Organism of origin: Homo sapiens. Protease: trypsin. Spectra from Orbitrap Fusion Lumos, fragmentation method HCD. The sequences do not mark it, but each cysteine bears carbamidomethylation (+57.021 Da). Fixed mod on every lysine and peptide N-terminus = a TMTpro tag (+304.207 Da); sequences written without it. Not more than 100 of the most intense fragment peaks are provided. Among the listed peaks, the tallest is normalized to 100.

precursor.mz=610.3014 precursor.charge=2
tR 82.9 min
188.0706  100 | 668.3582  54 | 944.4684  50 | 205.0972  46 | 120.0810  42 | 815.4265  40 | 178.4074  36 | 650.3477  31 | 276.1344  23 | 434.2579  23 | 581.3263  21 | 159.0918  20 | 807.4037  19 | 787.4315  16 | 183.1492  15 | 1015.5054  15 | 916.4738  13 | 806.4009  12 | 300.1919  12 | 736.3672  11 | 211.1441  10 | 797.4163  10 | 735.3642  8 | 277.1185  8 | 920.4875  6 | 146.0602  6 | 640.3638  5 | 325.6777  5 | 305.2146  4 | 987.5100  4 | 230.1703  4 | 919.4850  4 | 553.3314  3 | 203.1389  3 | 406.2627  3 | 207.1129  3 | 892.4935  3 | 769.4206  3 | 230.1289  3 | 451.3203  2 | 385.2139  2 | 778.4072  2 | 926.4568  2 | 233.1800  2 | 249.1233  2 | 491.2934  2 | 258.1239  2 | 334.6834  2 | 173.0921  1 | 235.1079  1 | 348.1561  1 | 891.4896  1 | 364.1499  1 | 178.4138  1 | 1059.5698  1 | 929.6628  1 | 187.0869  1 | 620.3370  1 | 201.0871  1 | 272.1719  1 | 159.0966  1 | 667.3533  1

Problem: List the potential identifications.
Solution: EFSFEAW (confidence 0.99)

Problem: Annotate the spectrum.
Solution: imm F at 120.0810 | imm W at 159.0918 | internal-EA-CO at 173.0921 | y1-H2O at 187.0869 | internal-EA at 201.0871 | y1 at 205.0972 | internal-FS-CO at 207.1129 | internal-FS at 235.1079 | internal-FE-CO at 249.1233 | y2-H2O at 258.1239 | y2 at 276.1344 | internal-FE at 277.1185 | tag ion at 305.2146 | internal-FEA at 348.1561 | internal-SFE at 364.1499 | a1 at 406.2627 | b1 at 434.2579 | a2 at 553.3314 | b2 at 581.3263 | a3 at 640.3638 | b3-H2O at 650.3477 | b3 at 668.3582 | a4 at 787.4315 | b4-H2O at 797.4163 | b4 at 815.4265 | a5 at 916.4738 | b5-H2O at 926.4568 | b5 at 944.4684 | a6 at 987.5100 | b6 at 1015.5054

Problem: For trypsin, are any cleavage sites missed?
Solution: No, none.

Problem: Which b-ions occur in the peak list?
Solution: b1, b2, b3, b4, b5 and b6.

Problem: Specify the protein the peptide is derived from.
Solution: General transcription factor II-I (GTF2I, P78347), residues 720 to 726.

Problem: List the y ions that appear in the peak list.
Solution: y1 and y2.